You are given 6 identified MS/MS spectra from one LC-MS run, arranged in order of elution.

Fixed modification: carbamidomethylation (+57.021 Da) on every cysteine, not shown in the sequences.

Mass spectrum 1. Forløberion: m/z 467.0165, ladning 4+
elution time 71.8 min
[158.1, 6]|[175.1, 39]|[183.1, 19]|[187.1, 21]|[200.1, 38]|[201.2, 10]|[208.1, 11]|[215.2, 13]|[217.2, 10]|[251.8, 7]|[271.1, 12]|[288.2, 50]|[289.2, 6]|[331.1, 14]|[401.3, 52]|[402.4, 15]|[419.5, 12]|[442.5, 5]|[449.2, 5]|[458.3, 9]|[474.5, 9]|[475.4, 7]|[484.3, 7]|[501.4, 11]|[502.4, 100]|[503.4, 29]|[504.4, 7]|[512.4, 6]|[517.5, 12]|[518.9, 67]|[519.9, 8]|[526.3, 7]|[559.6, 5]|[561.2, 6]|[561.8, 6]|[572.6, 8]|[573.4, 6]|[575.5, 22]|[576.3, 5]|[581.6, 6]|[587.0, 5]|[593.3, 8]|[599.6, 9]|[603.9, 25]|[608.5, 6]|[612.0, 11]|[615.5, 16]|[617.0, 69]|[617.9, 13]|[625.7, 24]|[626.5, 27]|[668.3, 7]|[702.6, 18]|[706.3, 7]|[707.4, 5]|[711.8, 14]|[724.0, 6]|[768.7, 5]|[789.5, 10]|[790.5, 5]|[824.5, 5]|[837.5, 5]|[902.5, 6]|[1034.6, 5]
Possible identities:
* AQMLSHRPDLTITLLR (99%)
Chemical formula: C81H141N25O23S
Calculated monoisotopic mass: 1864.0353 Da
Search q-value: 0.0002
Protein: Porphobilinogen deaminase (hemC, A0ABU5LR88)
Residues: 132-147
Fragment ions:
[158.1, 6] y1-NH3|[175.1, 39] y1|[183.1, 19] b2-NH3|[187.1, 21] ?|[200.1, 38] b2|[201.2, 10] ?|[208.1, 11] ?|[215.2, 13] ?|[217.2, 10] ?|[251.8, 7] y4²⁺|[271.1, 12] y2-NH3|[288.2, 50] y2|[289.2, 6] ?|[331.1, 14] b3|[401.3, 52] y3|[402.4, 15] y3 isotope|[419.5, 12] ?|[442.5, 5] ?|[449.2, 5] ?|[458.3, 9] ?|[474.5, 9] ?|[475.4, 7] ?|[484.3, 7] y4-H2O|[501.4, 11] ?|[502.4, 100] y4|[503.4, 29] y4 isotope|[504.4, 7] ?|[512.4, 6] ?|[517.5, 12] ?|[518.9, 67] b9²⁺|[519.9, 8] ?|[526.3, 7] ?|[559.6, 5] ?|[561.2, 6] ?|[561.8, 6] ?|[572.6, 8] ?|[573.4, 6] ?|[575.5, 22] b10²⁺|[576.3, 5] ?|[581.6, 6] ?|[587.0, 5] ?|[593.3, 8] ?|[599.6, 9] y10²⁺|[603.9, 25] ?|[608.5, 6] ?|[612.0, 11] ?|[615.5, 16] y5|[617.0, 69] b11-H2O²⁺|[617.9, 13] ?|[625.7, 24] b11²⁺|[626.5, 27] ?|[668.3, 7] b6|[702.6, 18] y12-H2O²⁺|[706.3, 7] ?|[707.4, 5] ?|[711.8, 14] y12²⁺|[724.0, 6] b13-H2O²⁺|[768.7, 5] ?|[789.5, 10] b14²⁺|[790.5, 5] ?|[824.5, 5] ?|[837.5, 5] ?|[902.5, 6] ?|[1034.6, 5] ?

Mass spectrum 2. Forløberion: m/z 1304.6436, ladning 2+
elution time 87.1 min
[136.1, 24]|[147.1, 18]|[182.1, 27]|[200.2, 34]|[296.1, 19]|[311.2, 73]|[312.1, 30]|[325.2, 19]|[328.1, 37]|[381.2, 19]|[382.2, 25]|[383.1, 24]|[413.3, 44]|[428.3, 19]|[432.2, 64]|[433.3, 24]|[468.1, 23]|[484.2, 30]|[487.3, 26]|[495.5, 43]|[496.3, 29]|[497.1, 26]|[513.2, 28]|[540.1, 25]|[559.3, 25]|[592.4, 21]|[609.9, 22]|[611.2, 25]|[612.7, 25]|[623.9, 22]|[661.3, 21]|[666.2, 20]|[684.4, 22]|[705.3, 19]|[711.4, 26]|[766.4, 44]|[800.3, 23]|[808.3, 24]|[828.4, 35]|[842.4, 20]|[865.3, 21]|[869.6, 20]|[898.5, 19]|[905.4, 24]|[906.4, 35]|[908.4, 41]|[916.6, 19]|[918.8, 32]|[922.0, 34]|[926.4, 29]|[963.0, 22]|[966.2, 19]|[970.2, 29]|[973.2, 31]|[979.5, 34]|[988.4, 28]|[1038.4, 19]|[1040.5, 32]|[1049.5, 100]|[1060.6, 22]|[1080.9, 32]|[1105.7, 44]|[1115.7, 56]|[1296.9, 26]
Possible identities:
* QAQANPWEAFAAAHPIGSTVEGEVK (90%)
Chemical formula: C116H174N32O37
Calculated monoisotopic mass: 2607.2718 Da
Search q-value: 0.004
Protein: 30S ribosomal protein S1 (rpsA, A0A147J5T8)
Residues: 355-379
Fragment ions:
[136.1, 24] ?|[147.1, 18] y1|[182.1, 27] b2-H2O|[200.2, 34] b2|[296.1, 19] ?|[311.2, 73] b3-NH3|[312.1, 30] ?|[325.2, 19] ?|[328.1, 37] b3|[381.2, 19] b4-H2O|[382.2, 25] b4-NH3|[383.1, 24] ?|[413.3, 44] ?|[428.3, 19] ?|[432.2, 64] y4|[433.3, 24] y4 isotope|[468.1, 23] ?|[484.2, 30] ?|[487.3, 26] ?|[495.5, 43] ?|[496.3, 29] ?|[497.1, 26] ?|[513.2, 28] b5|[540.1, 25] ?|[559.3, 25] ?|[592.4, 21] b6-H2O|[609.9, 22] ?|[611.2, 25] ?|[612.7, 25] ?|[623.9, 22] ?|[661.3, 21] ?|[666.2, 20] ?|[684.4, 22] ?|[705.3, 19] ?|[711.4, 26] ?|[766.4, 44] ?|[800.3, 23] ?|[808.3, 24] ?|[828.4, 35] ?|[842.4, 20] y17²⁺|[865.3, 21] ?|[869.6, 20] ?|[898.5, 19] ?|[905.4, 24] y9|[906.4, 35] ?|[908.4, 41] b8-NH3|[916.6, 19] ?|[918.8, 32] ?|[922.0, 34] ?|[926.4, 29] ?|[963.0, 22] ?|[966.2, 19] ?|[970.2, 29] ?|[973.2, 31] ?|[979.5, 34] b9-NH3|[988.4, 28] ?|[1038.4, 19] ?|[1040.5, 32] ?|[1049.5, 100] ?|[1060.6, 22] ?|[1080.9, 32] ?|[1105.7, 44] y21²⁺|[1115.7, 56] y11|[1296.9, 26] ?

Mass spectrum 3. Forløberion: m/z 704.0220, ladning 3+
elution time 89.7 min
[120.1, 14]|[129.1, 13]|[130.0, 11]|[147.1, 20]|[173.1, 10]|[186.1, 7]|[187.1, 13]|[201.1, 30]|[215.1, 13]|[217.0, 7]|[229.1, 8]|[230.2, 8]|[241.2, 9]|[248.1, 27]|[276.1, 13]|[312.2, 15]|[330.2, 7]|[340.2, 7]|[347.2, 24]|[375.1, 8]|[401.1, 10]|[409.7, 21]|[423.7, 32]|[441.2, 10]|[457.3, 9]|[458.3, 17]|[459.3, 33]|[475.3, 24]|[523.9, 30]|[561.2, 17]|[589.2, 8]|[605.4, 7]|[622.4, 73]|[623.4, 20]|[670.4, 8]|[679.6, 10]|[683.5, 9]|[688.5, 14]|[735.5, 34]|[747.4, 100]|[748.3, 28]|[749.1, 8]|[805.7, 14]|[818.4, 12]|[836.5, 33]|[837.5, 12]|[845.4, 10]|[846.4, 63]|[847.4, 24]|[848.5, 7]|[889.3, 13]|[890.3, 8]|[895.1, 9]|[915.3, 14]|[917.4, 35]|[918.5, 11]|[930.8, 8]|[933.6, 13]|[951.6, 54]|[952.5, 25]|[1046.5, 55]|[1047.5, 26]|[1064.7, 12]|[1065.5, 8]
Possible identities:
* MRTGDADVAEIDTLFQVTK (99%)
Chemical formula: C90H148N24O32S
Calculated monoisotopic mass: 2109.0412 Da
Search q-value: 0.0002
Fragment ions:
[120.1, 14] immonium F|[129.1, 13] ?|[130.0, 11] ?|[147.1, 20] y1|[173.1, 10] ?|[186.1, 7] ?|[187.1, 13] ?|[201.1, 30] ?|[215.1, 13] ?|[217.0, 7] ?|[229.1, 8] ?|[230.2, 8] ?|[241.2, 9] ?|[248.1, 27] y2|[276.1, 13] ?|[312.2, 15] ?|[330.2, 7] y3-NH3|[340.2, 7] ?|[347.2, 24] y3|[375.1, 8] ?|[401.1, 10] ?|[409.7, 21] ?|[423.7, 32] b8²⁺|[441.2, 10] ?|[457.3, 9] y4-H2O|[458.3, 17] y4-NH3|[459.3, 33] b9²⁺|[475.3, 24] y4|[523.9, 30] b10²⁺|[561.2, 17] b5|[589.2, 8] ?|[605.4, 7] y5-NH3|[622.4, 73] y5|[623.4, 20] y5 isotope|[670.4, 8] ?|[679.6, 10] b13-H2O²⁺|[683.5, 9] ?|[688.5, 14] b13²⁺|[735.5, 34] y6|[747.4, 100] b7|[748.3, 28] b7 isotope|[749.1, 8] ?|[805.7, 14] ?|[818.4, 12] b15²⁺ or a8|[836.5, 33] y7|[837.5, 12] y7 isotope|[845.4, 10] ?|[846.4, 63] b8|[847.4, 24] b8 isotope|[848.5, 7] ?|[889.3, 13] ?|[890.3, 8] ?|[895.1, 9] ?|[915.3, 14] ?|[917.4, 35] b9|[918.5, 11] b9 isotope|[930.8, 8] ?|[933.6, 13] y8-H2O|[951.6, 54] y8|[952.5, 25] y8 isotope|[1046.5, 55] b10|[1047.5, 26] b10 isotope|[1064.7, 12] y9|[1065.5, 8] y9 isotope

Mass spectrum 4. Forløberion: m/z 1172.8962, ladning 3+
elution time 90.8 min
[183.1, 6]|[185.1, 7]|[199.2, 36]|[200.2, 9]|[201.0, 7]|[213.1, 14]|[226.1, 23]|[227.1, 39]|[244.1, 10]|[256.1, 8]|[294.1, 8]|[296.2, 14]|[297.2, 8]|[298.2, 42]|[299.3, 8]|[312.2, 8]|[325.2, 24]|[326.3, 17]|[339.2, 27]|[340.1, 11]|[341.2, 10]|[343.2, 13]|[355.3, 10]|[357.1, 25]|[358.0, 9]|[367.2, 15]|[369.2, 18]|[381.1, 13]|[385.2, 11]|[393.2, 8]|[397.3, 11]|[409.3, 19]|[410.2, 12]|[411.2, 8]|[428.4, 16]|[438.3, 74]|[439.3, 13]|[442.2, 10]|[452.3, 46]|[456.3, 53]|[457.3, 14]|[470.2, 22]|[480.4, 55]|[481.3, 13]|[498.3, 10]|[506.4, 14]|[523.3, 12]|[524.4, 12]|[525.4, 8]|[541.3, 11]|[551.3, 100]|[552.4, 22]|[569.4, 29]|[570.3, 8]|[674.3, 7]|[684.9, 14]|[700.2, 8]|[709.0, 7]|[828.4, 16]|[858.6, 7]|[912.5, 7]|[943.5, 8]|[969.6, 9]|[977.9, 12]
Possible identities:
* LIAATVPLSLDGAEEVYYQDAPEQDGATTEGRH (90%)
Chemical formula: C152H234N40O56
Calculated monoisotopic mass: 3515.6692 Da
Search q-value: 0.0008
Protein: Ribosome maturation factor RimP (rimP, A0A7Y7URC1)
Residues: 160-192
Fragment ions:
[183.1, 6] ?|[185.1, 7] ?|[199.2, 36] a2|[200.2, 9] ?|[201.0, 7] ?|[213.1, 14] ?|[226.1, 23] ?|[227.1, 39] b2|[244.1, 10] ?|[256.1, 8] ?|[294.1, 8] y2-H2O|[296.2, 14] ?|[297.2, 8] ?|[298.2, 42] b3|[299.3, 8] ?|[312.2, 8] y2|[325.2, 24] ?|[326.3, 17] ?|[339.2, 27] ?|[340.1, 11] ?|[341.2, 10] ?|[343.2, 13] ?|[355.3, 10] ?|[357.1, 25] ?|[358.0, 9] ?|[367.2, 15] ?|[369.2, 18] y3 or b4|[381.1, 13] ?|[385.2, 11] ?|[393.2, 8] ?|[397.3, 11] ?|[409.3, 19] ?|[410.2, 12] ?|[411.2, 8] ?|[428.4, 16] ?|[438.3, 74] ?|[439.3, 13] ?|[442.2, 10] a5|[452.3, 46] b5-H2O|[456.3, 53] ?|[457.3, 14] ?|[470.2, 22] b5|[480.4, 55] ?|[481.3, 13] ?|[498.3, 10] y4|[506.4, 14] ?|[523.3, 12] ?|[524.4, 12] ?|[525.4, 8] ?|[541.3, 11] ?|[551.3, 100] b6-H2O|[552.4, 22] b6-H2O isotope|[569.4, 29] b6|[570.3, 8] b6 isotope|[674.3, 7] ?|[684.9, 14] y13²⁺|[700.2, 8] y6|[709.0, 7] ?|[828.4, 16] y8|[858.6, 7] ?|[912.5, 7] ?|[943.5, 8] y9|[969.6, 9] y17²⁺|[977.9, 12] ?

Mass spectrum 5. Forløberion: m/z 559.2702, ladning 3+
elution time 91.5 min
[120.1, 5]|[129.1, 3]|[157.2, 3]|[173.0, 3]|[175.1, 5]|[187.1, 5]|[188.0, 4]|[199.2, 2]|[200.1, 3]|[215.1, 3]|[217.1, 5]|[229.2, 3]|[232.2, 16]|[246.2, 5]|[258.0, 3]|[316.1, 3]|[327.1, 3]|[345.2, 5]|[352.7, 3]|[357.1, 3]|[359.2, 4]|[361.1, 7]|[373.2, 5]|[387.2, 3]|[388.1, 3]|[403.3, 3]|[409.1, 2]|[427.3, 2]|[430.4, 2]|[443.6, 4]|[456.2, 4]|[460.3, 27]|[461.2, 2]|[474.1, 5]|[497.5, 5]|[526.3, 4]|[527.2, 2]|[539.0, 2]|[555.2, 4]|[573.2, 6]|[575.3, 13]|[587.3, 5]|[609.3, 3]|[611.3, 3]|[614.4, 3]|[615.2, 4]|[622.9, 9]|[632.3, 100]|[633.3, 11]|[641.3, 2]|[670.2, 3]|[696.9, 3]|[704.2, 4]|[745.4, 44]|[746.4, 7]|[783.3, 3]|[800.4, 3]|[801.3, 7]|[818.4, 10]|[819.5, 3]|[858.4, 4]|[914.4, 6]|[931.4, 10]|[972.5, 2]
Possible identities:
* AGESEVMNIIGDVEGR (99%)
Chemical formula: C68H114N20O27S
Calculated monoisotopic mass: 1674.7883 Da
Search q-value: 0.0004
Protein: Ribose-phosphate pyrophosphokinase (prs, A0A147IWS1)
Residues: 196-211
Fragment ions:
[120.1, 5] ?|[129.1, 3] b2|[157.2, 3] y1-H2O|[173.0, 3] ?|[175.1, 5] y1|[187.1, 5] ?|[188.0, 4] ?|[199.2, 2] ?|[200.1, 3] ?|[215.1, 3] y2-NH3|[217.1, 5] ?|[229.2, 3] ?|[232.2, 16] y2|[246.2, 5] ?|[258.0, 3] b3|[316.1, 3] ?|[327.1, 3] b4-H2O|[345.2, 5] b4|[352.7, 3] ?|[357.1, 3] ?|[359.2, 4] ?|[361.1, 7] y3|[373.2, 5] ?|[387.2, 3] ?|[388.1, 3] ?|[403.3, 3] ?|[409.1, 2] ?|[427.3, 2] ?|[430.4, 2] ?|[443.6, 4] ?|[456.2, 4] b5-H2O|[460.3, 27] y4|[461.2, 2] y4 isotope|[474.1, 5] ?|[497.5, 5] ?|[526.3, 4] ?|[527.2, 2] ?|[539.0, 2] ?|[555.2, 4] b6-H2O|[573.2, 6] b6|[575.3, 13] y5|[587.3, 5] ?|[609.3, 3] ?|[611.3, 3] ?|[614.4, 3] ?|[615.2, 4] ?|[622.9, 9] ?|[632.3, 100] y6|[633.3, 11] y6 isotope|[641.3, 2] ?|[670.2, 3] ?|[696.9, 3] ?|[704.2, 4] b7|[745.4, 44] y7|[746.4, 7] y7 isotope|[783.3, 3] ?|[800.4, 3] ?|[801.3, 7] ?|[818.4, 10] b8|[819.5, 3] b8 isotope|[858.4, 4] y8|[914.4, 6] ?|[931.4, 10] b9|[972.5, 2] y9

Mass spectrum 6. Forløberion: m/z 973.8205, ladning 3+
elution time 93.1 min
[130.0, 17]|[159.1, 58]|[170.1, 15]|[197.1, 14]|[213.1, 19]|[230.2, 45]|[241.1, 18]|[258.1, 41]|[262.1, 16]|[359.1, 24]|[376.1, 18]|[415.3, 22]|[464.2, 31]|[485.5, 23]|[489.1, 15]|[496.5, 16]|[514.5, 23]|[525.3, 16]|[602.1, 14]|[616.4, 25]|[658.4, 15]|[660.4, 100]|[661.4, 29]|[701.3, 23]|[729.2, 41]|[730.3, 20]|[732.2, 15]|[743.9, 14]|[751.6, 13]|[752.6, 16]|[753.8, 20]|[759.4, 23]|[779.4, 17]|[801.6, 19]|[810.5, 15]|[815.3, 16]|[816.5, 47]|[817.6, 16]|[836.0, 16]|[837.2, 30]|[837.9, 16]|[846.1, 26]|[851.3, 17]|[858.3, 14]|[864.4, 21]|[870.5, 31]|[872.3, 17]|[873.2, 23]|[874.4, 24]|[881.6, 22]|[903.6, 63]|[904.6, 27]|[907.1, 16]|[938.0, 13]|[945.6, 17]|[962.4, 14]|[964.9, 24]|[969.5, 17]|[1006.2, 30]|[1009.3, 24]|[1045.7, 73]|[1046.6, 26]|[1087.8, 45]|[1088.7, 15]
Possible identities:
* WATCNIYSTQDHAAAAIAASGVPVFAVK (99%)
Chemical formula: C131H199N35O39S
Calculated monoisotopic mass: 2918.4385 Da
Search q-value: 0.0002
Protein: Adenosylhomocysteinase (ahcY, A0A7Y7QS44)
Residues: 80-107
Fragment ions:
[130.0, 17] ?|[159.1, 58] immonium W|[170.1, 15] ?|[197.1, 14] ?|[213.1, 19] ?|[230.2, 45] a2|[241.1, 18] ?|[258.1, 41] b2|[262.1, 16] ?|[359.1, 24] b3|[376.1, 18] ?|[415.3, 22] ?|[464.2, 31] y4|[485.5, 23] ?|[489.1, 15] ?|[496.5, 16] ?|[514.5, 23] ?|[525.3, 16] ?|[602.1, 14] ?|[616.4, 25] ?|[658.4, 15] ?|[660.4, 100] y6|[661.4, 29] y6 isotope|[701.3, 23] ?|[729.2, 41] b6-NH3|[730.3, 20] b6-NH3 isotope|[732.2, 15] ?|[743.9, 14] ?|[751.6, 13] ?|[752.6, 16] ?|[753.8, 20] ?|[759.4, 23] y7|[779.4, 17] ?|[801.6, 19] ?|[810.5, 15] b14²⁺|[815.3, 16] ?|[816.5, 47] y8|[817.6, 16] y8 isotope|[836.0, 16] ?|[837.2, 30] ?|[837.9, 16] ?|[846.1, 26] b15²⁺|[851.3, 17] ?|[858.3, 14] ?|[864.4, 21] ?|[870.5, 31] ?|[872.3, 17] ?|[873.2, 23] ?|[874.4, 24] ?|[881.6, 22] b16²⁺|[903.6, 63] y9|[904.6, 27] y9 isotope|[907.1, 16] ?|[938.0, 13] b17²⁺|[945.6, 17] ?|[962.4, 14] y20²⁺|[964.9, 24] ?|[969.5, 17] ?|[1006.2, 30] y21²⁺|[1009.3, 24] b19²⁺|[1045.7, 73] y11|[1046.6, 26] y11 isotope|[1087.8, 45] y22²⁺|[1088.7, 15] ?

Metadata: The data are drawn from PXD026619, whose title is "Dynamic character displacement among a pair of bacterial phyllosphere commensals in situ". Organisms in this study: Rhizobium sp. Leaf68 and Sphingomonas sp. Leaf257. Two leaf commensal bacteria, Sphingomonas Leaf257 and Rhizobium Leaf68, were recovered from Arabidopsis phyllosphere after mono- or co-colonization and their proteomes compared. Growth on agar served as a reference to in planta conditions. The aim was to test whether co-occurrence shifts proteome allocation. Proteolysis: trypsin. Fragmentation: HCD; instrument: Orbitrap Fusion. MS2 resolution: low (0.5 m/z tolerance).